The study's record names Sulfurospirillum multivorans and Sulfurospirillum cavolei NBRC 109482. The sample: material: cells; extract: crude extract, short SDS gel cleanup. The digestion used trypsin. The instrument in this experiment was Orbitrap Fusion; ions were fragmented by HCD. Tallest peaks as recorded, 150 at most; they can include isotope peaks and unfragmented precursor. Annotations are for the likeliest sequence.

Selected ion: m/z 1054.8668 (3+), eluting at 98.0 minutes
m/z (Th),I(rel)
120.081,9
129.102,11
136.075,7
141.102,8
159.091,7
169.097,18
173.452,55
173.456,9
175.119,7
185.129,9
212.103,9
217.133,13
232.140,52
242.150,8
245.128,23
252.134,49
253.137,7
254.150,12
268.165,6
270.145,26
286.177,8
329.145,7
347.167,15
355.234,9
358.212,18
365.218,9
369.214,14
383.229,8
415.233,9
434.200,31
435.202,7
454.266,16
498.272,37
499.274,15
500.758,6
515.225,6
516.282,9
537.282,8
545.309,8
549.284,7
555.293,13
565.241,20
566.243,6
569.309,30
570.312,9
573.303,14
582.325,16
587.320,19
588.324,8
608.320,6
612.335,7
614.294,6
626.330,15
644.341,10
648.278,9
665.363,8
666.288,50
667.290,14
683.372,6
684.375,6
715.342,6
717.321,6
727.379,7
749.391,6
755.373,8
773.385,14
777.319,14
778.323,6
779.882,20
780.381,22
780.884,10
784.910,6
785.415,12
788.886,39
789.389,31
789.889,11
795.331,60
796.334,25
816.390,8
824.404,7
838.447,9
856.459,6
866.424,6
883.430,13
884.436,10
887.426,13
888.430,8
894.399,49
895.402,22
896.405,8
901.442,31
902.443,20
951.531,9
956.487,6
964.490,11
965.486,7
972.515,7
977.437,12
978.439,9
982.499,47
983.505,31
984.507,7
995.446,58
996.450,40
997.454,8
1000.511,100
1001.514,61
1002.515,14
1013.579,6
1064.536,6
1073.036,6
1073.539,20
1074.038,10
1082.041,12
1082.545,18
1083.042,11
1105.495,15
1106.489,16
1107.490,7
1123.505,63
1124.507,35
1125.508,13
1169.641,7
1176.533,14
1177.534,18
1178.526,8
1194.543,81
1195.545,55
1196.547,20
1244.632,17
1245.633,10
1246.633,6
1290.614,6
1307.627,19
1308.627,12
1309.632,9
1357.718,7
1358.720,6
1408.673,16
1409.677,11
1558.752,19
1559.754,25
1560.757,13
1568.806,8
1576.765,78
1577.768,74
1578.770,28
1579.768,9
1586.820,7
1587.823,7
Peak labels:
m/z 1000.51: b(9)
m/z 1194.54: y(11)
m/z 1576.77: y(15)
m/z 1577.77: y(15) 13C
m/z 1123.51: y(10)
m/z 1001.51: b(9) 13C
m/z 795.33: y(7)
m/z 995.45: y(9)
m/z 1195.55: y(11) 13C
m/z 232.14: y(2)
m/z 666.29: y(6)
m/z 252.13: internal-TAP-18
m/z 894.40: y(8)
m/z 982.50: b(9)-18
m/z 996.45: y(9) 13C
m/z 788.89: y(15)(2+)
m/z 1124.51: y(10) 13C
m/z 789.39: y(15)(2+) 13C
m/z 983.51: b(9)-18 13C
m/z 434.20: y(4)
m/z 901.44: b(8)
m/z 1578.77: y(15) 13C2
m/z 270.15: internal-TAP
m/z 1559.75: y(15)-18 13C
m/z 796.33: y(7) 13C
m/z 245.13: internal-PF
m/z 895.40: y(8) 13C
m/z 780.38: y(15)-18(2+) 13C
m/z 1196.55: y(11) 13C2
m/z 565.24: y(5)
m/z 779.88: y(15)-18(2+)
m/z 902.44: b(8) 13C
m/z 587.32: internal-PFLGTA
m/z 1558.75: y(15)-18
m/z 1307.63: y(12)
m/z 1082.55: y(21)(2+) 13C
m/z 1177.53: y(11)-18 13C
m/z 358.21: internal-PFL
m/z 169.10: internal-AP
m/z 1244.63: b(11)
m/z 1408.67: y(13)
m/z 1106.49: y(10)-17
m/z 454.27: internal-PATLA
m/z 582.33: internal-PATLAQ
m/z 1105.50: y(10)-18
m/z 626.33: b(6)-18
m/z 347.17: y(3)
m/z 1002.52: b(9) 13C2
m/z 667.29: y(6) 13C
m/z 773.39: b(7)
m/z 1176.53: y(11)-18
m/z 777.32: y(7)-18
m/z 369.21: b(4)-18
m/z 573.30: b(5)
m/z 217.13: internal-PF-28
m/z 1560.76: y(15)-18 13C2
m/z 883.43: b(8)-18
m/z 1125.51: y(10) 13C2
m/z 555.29: b(5)-18
m/z 1082.04: y(21)(2+)
m/z 977.44: y(9)-18
m/z 1308.63: y(12) 13C
m/z 1409.68: y(13) 13C
m/z 789.89: y(15)(2+) 13C2
m/z 1083.04: y(21)(2+) 13C2
m/z 644.34: b(6)
m/z 884.44: b(8)-18 13C
m/z 1245.63: b(11) 13C
m/z 780.88: y(15)-18(2+) 13C2
m/z 516.28: internal-PFLGT
m/z 415.23: internal-PFLG
m/z 648.28: y(6)-18
m/z 185.13: b(2)
m/z 120.08: immonium F
m/z 978.44: y(9)-18 13C
m/z 1579.77: y(15) 13C3
m/z 1309.63: y(12) 13C2
m/z 383.23: internal-PATL
m/z 588.32: internal-PFLGTA 13C
m/z 545.31: a(5)
m/z 286.18: b(3)
m/z 1568.81: b(15)-18
m/z 896.41: y(8) 13C2
m/z 997.45: y(9) 13C2
m/z 141.10: internal-AP-28
m/z 755.37: b(7)-18
m/z 175.12: y(1)
m/z 253.14: internal-TAP-18 13C
m/z 984.51: b(9)-18 13C2
m/z 824.40: y(16)(2+)
m/z 1586.82: b(15)
m/z 1587.82: b(15) 13C
m/z 435.20: y(4) 13C
m/z 329.15: internal-AEQ
m/z 159.09: immonium W
m/z 972.52: a(9)
m/z 1357.72: b(12)
m/z 1107.49: y(10)-17 13C
m/z 566.24: y(5) 13C
m/z 1073.04: y(21)-18(2+)
m/z 268.17: b(3)-18
m/z 778.32: y(7)-18 13C
m/z 1358.72: b(12) 13C
m/z 515.23: internal-WAEQ
m/z 1246.63: b(11) 13C2
Call: LATTWAEQVPFLGTAPATLAQTVETMSN[+0.9840]GR, near certain, 99%
Modified residues: deamidation on N28
Elemental formula: C139H220N36O46S
Calculated monoisotopic mass: 3161.5703 Da
Share of listed intensity explained: 82%
Backbone bonds with an ion: 24 of 29